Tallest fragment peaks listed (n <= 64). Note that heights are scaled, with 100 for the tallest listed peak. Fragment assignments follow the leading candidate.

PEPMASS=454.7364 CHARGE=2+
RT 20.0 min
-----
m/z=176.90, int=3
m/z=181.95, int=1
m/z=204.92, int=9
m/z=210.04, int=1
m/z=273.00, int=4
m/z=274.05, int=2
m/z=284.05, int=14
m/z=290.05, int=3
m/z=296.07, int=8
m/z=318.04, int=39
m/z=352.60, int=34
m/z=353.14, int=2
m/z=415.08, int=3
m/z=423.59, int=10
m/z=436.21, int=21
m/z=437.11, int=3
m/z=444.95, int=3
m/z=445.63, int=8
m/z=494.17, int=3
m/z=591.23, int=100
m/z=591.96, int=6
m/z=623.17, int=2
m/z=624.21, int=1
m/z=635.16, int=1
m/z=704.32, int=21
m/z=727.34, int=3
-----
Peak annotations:
ion	m/z
y3	437.11
y4	494.17
y5	591.23
y5²⁺	296.07
y6	704.32
y6²⁺	352.60
b2	204.92
b3	318.04
b4	415.08
b6	635.16
a2	176.90
a3	290.05
p-H2O²⁺	445.63
Peptide candidates: {"TCLPGYVR": "very strong"}
Formula: C40H65N11O11S; Intensity explained: 78%; Bonds covered: 5 of 7; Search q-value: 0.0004; Species: Homo sapiens; Observed mass: 907.458 Da; Peptide ends: one end was not made by the enzyme; Order not fixed by the main ion series: T1-C2, V7-R8

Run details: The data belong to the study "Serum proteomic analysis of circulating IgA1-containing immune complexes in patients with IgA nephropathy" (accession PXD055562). Sample origin: Homo sapiens. The enzyme used for digestion was trypsin. Acquisition instrument: LTQ Orbitrap Velos. Expect fragment mass errors of up to 0.5 m/z.